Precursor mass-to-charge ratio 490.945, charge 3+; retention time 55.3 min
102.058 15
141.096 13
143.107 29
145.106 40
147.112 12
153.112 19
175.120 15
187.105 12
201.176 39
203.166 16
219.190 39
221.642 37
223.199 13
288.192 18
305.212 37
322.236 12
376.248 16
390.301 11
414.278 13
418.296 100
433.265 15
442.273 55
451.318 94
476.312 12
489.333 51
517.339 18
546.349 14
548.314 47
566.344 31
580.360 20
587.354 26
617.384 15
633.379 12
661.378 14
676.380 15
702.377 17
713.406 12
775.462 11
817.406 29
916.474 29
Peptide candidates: {"[iTRAQ8plex]-HIVDDGLELR": 0.99}
Molecular formula: C57[13C]7H107N18[15N]O20
Calculated monoisotopic mass: 1469.8145 Da
Share of listed intensity explained: 25%
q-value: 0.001
Residues the ladder does not order: G6-L9
Explained peaks:
y1 175.120
b1²⁺ 221.642
whole tag 305.212
a1 414.278
b1 442.273
y5 587.354
y6 702.377
y7 817.406
y8 916.474

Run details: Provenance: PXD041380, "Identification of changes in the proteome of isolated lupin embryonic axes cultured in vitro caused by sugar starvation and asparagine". The study covers Lupinus albus and Lupinus mutabilis. The study asks how sugar starvation and asparagine feeding change the proteome of lupin embryonic axes, with a focus on lipid breakdown, peroxisomes and autophagy. Embryonic axes of white lupin and Andean lupin were isolated from imbibed seeds and cultured for 96 h in the dark on Heller medium with or without 60 mM sucrose, each with or without 35 mM asparagine. Proteins were compared by multiplexed iTRAQ labelling in three independent experiments. Experimental condition: material: embryonic axes; time: 96 h in vitro culture; medium: Heller medium. Proteins were proteolysed with trypsin. Recorded on Q Exactive.